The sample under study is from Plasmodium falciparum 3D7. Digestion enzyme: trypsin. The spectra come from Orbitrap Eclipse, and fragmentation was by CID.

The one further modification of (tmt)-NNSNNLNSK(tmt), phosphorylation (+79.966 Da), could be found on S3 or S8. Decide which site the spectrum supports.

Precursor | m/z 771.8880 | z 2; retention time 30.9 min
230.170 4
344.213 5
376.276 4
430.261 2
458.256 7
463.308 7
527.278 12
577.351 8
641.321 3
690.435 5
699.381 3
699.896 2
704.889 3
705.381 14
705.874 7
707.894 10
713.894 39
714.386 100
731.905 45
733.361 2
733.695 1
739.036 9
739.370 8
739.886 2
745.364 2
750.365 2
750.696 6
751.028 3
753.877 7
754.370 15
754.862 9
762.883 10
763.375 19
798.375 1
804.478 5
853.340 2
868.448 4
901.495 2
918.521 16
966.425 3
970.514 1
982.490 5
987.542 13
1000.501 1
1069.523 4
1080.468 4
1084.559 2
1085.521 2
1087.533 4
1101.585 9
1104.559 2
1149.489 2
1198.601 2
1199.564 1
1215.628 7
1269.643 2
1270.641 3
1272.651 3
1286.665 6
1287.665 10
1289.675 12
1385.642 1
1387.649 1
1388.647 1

ion(s): y2 at 463.308, y3 at 577.351 and y6 at 918.521 | fits: S3 | does not fit: S8. The peptide is (tmt)-NNS(ph)NNLNSK(tmt), with the modification on S3.

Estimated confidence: 99%
Peak assignments:
- intact tag, 230.170
- b1, 344.213
- y1, 376.276
- a2, 430.261
- b2, 458.256
- y2, 463.308
- b3-H3PO4, 527.278
- y3, 577.351
- b4-H3PO4, 641.321
- y4, 690.435
- prec-H2O++, 762.883
- prec-NH3++, 763.375
- y5, 804.478
- b5, 853.340
- b6-H3PO4, 868.448
- y6-NH3, 901.495
- y6, 918.521
- b6, 966.425
- b7-H3PO4, 982.490
- y7-H3PO4, 987.542
- b8-H3PO4, 1069.523
- b7, 1080.468
- y7, 1085.521
- y8-H3PO4, 1101.585
- b8-H2O, 1149.489
- y8, 1199.564